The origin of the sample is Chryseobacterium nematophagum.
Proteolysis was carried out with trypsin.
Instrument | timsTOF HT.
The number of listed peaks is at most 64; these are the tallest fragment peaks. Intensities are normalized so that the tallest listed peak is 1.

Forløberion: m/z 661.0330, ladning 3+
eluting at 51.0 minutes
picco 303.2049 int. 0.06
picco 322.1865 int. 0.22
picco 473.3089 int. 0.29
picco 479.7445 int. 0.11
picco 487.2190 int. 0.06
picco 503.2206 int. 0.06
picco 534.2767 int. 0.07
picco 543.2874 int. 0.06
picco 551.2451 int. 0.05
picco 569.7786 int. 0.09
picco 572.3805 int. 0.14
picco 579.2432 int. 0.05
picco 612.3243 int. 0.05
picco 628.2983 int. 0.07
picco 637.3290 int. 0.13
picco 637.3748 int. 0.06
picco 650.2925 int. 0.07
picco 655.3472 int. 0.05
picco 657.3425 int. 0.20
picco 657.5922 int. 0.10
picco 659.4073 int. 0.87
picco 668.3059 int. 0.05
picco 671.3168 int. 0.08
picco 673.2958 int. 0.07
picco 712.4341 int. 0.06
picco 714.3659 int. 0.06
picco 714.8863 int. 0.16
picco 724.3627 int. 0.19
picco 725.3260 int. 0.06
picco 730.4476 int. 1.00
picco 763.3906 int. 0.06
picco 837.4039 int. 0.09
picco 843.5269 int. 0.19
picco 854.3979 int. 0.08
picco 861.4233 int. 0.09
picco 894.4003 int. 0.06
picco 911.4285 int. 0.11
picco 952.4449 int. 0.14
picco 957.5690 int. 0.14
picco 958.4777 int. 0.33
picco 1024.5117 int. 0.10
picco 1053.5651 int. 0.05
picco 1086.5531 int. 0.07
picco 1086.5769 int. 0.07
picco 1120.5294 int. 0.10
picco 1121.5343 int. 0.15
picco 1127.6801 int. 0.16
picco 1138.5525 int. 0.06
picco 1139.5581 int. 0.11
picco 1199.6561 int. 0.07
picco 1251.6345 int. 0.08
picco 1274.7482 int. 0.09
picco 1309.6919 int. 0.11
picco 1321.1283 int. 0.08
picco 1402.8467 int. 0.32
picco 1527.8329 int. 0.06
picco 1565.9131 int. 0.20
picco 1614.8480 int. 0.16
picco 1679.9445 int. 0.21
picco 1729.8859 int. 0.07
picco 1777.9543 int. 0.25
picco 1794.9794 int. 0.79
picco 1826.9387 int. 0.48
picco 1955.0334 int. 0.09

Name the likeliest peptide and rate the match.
{"SVDNYKFGLNLASVGLGVK": "99%"}

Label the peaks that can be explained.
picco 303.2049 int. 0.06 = y3
picco 322.1865 int. 0.22 = ?
picco 473.3089 int. 0.29 = y5
picco 479.7445 int. 0.11 = ?
picco 487.2190 int. 0.06 = ?
picco 503.2206 int. 0.06 = ?
picco 534.2767 int. 0.07 = ?
picco 543.2874 int. 0.06 = ?
picco 551.2451 int. 0.05 = a5
picco 569.7786 int. 0.09 = b10++
picco 572.3805 int. 0.14 = y6
picco 579.2432 int. 0.05 = b5
picco 612.3243 int. 0.05 = ?
picco 628.2983 int. 0.07 = ?
picco 637.3290 int. 0.13 = ?
picco 637.3748 int. 0.06 = ?
picco 650.2925 int. 0.07 = ?
picco 655.3472 int. 0.05 = precursor-NH3+++
picco 657.3425 int. 0.20 = ?
picco 657.5922 int. 0.10 = ?
picco 659.4073 int. 0.87 = y7
picco 668.3059 int. 0.05 = ?
picco 671.3168 int. 0.08 = ?
picco 673.2958 int. 0.07 = ?
picco 712.4341 int. 0.06 = y8-H2O
picco 714.3659 int. 0.06 = ?
picco 714.8863 int. 0.16 = ?
picco 724.3627 int. 0.19 = ?
picco 725.3260 int. 0.06 = ?
picco 730.4476 int. 1.00 = y8
picco 763.3906 int. 0.06 = ?
picco 837.4039 int. 0.09 = ?
picco 843.5269 int. 0.19 = y9
picco 854.3979 int. 0.08 = b7
picco 861.4233 int. 0.09 = ?
picco 894.4003 int. 0.06 = b8-NH3
picco 911.4285 int. 0.11 = b8
picco 952.4449 int. 0.14 = ?
picco 957.5690 int. 0.14 = y10
picco 958.4777 int. 0.33 = ?
picco 1024.5117 int. 0.10 = b9
picco 1053.5651 int. 0.05 = ?
picco 1086.5531 int. 0.07 = ?
picco 1086.5769 int. 0.07 = ?
picco 1120.5294 int. 0.10 = b10-H2O
picco 1121.5343 int. 0.15 = b10-NH3
picco 1127.6801 int. 0.16 = y12
picco 1138.5525 int. 0.06 = b10
picco 1139.5581 int. 0.11 = ?
picco 1199.6561 int. 0.07 = ?
picco 1251.6345 int. 0.08 = b11
picco 1274.7482 int. 0.09 = y13
picco 1309.6919 int. 0.11 = ?
picco 1321.1283 int. 0.08 = ?
picco 1402.8467 int. 0.32 = y14
picco 1527.8329 int. 0.06 = ?
picco 1565.9131 int. 0.20 = y15
picco 1614.8480 int. 0.16 = ?
picco 1679.9445 int. 0.21 = y16
picco 1729.8859 int. 0.07 = ?
picco 1777.9543 int. 0.25 = y17-NH3
picco 1794.9794 int. 0.79 = y17
picco 1826.9387 int. 0.48 = ?
picco 1955.0334 int. 0.09 = ?

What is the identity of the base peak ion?
The peak at m/z 730.4476 is assigned to y8, which represents the last 8 residues (ASVGLGVK), charge 1+.

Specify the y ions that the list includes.
y3, y5, y6, y7, y8, y9, y10, y12, y13, y14, y15, y16 and y17.

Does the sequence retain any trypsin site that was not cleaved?
Total missed: 1 (after K6).

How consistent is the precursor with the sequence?
The calculated m/z is 661.0300, so the error is +4.6 ppm.